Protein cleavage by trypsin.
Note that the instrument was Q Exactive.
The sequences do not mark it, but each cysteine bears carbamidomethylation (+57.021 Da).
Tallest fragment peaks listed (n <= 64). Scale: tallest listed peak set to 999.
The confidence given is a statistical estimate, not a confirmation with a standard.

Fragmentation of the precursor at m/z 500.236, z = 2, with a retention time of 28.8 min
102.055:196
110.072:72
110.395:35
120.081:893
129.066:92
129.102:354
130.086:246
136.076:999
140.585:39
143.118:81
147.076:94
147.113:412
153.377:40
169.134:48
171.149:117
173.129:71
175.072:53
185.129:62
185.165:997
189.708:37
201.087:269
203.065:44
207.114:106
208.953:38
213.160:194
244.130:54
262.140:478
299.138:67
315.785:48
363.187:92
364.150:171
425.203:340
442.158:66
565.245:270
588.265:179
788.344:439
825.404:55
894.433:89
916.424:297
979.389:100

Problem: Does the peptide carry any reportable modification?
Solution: Modifications to report: none.

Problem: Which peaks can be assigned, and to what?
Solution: y1+ +K = 147.113, y2+ +D = 262.140, y3+ +T = 363.187, y5+ +SD = 565.245, y7+ +FL = 825.404, b2+ +SS = 175.072, y1-H2O+ = 129.102, y1-NH3+ = 130.086, y2-H2O+ = 244.130, a2+ = 147.076, imm. F = 120.081

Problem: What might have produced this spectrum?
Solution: SSFLSDTDK
Posterior probability: 99%

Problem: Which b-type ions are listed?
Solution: b2.

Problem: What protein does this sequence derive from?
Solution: Diguanylate cyclase (TPE_2716, S6A295, Treponema pedis), residues 401 to 409.